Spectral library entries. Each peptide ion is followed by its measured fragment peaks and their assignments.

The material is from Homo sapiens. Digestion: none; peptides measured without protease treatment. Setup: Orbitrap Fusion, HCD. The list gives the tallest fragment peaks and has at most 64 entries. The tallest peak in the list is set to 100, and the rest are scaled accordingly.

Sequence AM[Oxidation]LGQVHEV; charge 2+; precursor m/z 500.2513
84.044 (6%) <imm E-H2O>
84.081 (69%)
86.096 (24%) <imm L/I>
101.071 (8%) <imm Q>
101.107 (5%)
102.055 (6%) <imm E>
110.071 (44%) <imm H>
118.086 (4%) <y1>
127.086 (11%)
129.102 (74%)
132.102 (4%)
138.055 (100%)
155.082 (14%) <b2-CH4SO>
159.113 (5%)
169.134 (4%)
171.113 (3%)
173.479 (5%)
183.113 (6%)
186.087 (7%)
197.165 (9%)
202.053 (33%)
218.150 (5%)
219.080 (59%) <b2>
228.171 (4%)
229.118 (9%) <y2-H2O>
233.132 (8%)
237.135 (9%)
239.114 (4%)
242.187 (4%)
249.099 (5%)
267.109 (14%)
268.166 (4%) <b3-CH4SO>
299.171 (7%) <int. LGQ>
332.164 (14%) <b3>
341.254 (3%)
345.190 (5%)
348.167 (6%)
366.177 (5%) <y3-H2O>
377.192 (4%) <b7 2+>
384.188 (30%) <y3>
394.220 (4%)
409.711 (7%)
418.717 (4%)
422.215 (7%) <int. GQVH>
426.308 (4%)
455.339 (5%)
464.732 (6%) <y8 2+>
468.251 (22%) <precursor-CH4SO 2+>
483.256 (9%) <y4>
491.244 (3%) <precursor-H2O 2+>
491.348 (4%)
507.303 (7%)
535.298 (10%)
539.393 (4%)
540.396 (5%)
551.258 (10%)
552.315 (6%) <b6-CH4SO>
636.346 (4%)
664.341 (12%)
668.336 (51%) <y6>
753.367 (4%) <b7>
757.537 (10%)
781.419 (68%) <y7>
870.621 (6%)
Probability correct: 0.99

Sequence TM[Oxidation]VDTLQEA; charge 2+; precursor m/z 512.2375
84.044 (58%) <imm E-H2O>
84.081 (6%)
86.096 (55%) <imm L/I>
90.055 (25%) <y1>
101.071 (34%) <imm Q>
102.055 (35%) <imm E>
129.066 (6%)
129.102 (7%)
136.076 (4%)
146.599 (7%)
146.607 (13%)
146.617 (16%)
146.625 (8%)
150.055 (5%)
151.063 (4%)
155.081 (7%)
157.097 (6%)
167.082 (5%)
173.128 (4%)
195.076 (4%)
201.087 (100%) <y2-H2O>
213.087 (5%)
214.053 (16%)
219.098 (40%) <y2>
230.114 (4%) <int. QE-CO>
231.080 (5%) <b2-H2O>
235.075 (5%)
240.098 (5%) <int. QE-H2O>
241.082 (25%)
242.150 (4%) <int. LQ>
247.111 (4%) <int. M[Oxidation]V>
249.090 (40%) <b2>
258.109 (18%) <int. QE>
284.161 (4%) <b3-CH4SO>
298.140 (4%) <int. VDT-H2O>
312.119 (8%)
316.151 (4%) <int. VDT>
325.165 (5%)
329.146 (10%) <y3-H2O>
330.130 (4%) <y3-NH3>
339.162 (9%)
347.156 (10%) <y3>
348.159 (13%) <b3>
362.138 (6%) <int. M[Oxidation]VD>
403.192 (28%)
445.175 (4%) <b4-H2O>
463.186 (21%) <b4>
467.713 (50%)
497.272 (4%)
503.232 (6%) <precursor-H2O 2+>
503.276 (6%)
528.213 (5%)
546.224 (18%) <b5-H2O>
564.234 (33%) <b5>
595.311 (4%)
613.318 (5%) <b6-CH4SO>
641.297 (6%)
649.323 (7%) <a6>
659.307 (28%) <b6-H2O>
677.318 (49%) <b6>
694.345 (4%)
787.366 (18%) <b7-H2O>
805.376 (58%) <b7>
934.420 (4%) <b8>
Probability correct: 0.99